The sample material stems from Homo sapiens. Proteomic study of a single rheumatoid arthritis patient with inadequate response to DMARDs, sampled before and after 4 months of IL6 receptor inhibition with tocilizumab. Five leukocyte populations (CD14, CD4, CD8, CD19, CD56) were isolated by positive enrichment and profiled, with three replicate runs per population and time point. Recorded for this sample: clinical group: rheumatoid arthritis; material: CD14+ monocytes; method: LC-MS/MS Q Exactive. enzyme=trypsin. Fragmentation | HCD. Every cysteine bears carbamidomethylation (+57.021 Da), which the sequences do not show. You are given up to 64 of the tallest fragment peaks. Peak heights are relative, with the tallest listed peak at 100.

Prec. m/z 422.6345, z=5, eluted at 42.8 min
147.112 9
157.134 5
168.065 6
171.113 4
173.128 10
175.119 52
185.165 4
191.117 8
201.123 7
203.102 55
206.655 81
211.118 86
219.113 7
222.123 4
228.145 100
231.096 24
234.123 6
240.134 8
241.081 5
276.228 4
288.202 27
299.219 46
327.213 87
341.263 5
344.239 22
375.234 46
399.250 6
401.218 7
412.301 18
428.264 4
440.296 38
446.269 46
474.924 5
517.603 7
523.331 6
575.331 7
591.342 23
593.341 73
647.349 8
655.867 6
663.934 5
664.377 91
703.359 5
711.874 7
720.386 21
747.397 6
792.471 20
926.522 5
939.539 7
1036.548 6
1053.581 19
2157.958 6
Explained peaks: 175.119 (y1 +R); 288.202 (y2 +L); 375.234 (y3 +S); 446.269 (y4 +A); 593.341 (y5 +F); 664.377 (y6 +A); 792.471 (y7 +K); 939.539 (y8 +F); 1053.581 (y9 +N); 591.342 (y10 2+ +K); 655.867 (y11 2+ +E); 720.386 (y12 2+ +E); 228.145 (b2 +AR); 327.213 (b3 +V); 440.296 (b4 +I); 428.264 (y4-H2O); 575.331 (y5-H2O); 647.349 (y6-NH3); 1036.548 (y9-NH3); 711.874 (y12-NH3 2+); 211.118 (b2-NH3); 523.331 (b5-H2O); 299.219 (a3); 412.301 (a4); 173.128 (SL-CO internal); 191.117 (AF-CO internal); 201.123 (SL internal); 203.102 (TE-CO internal); 219.113 (AF internal); 231.096 (TE internal)
Assignment: ARVITEEEKNFKAFASLR
Match confidence: 99%
Modified residues: none | Calculated monoisotopic mass: 2108.1378 Da | Mass error: -0.8 ppm | Share of listed intensity explained: 82% | Protein match: Large ribosomal subunit protein eL13 (RPL13, P26373) | Organism: Homo sapiens | Neutral mass: 2108.136 Da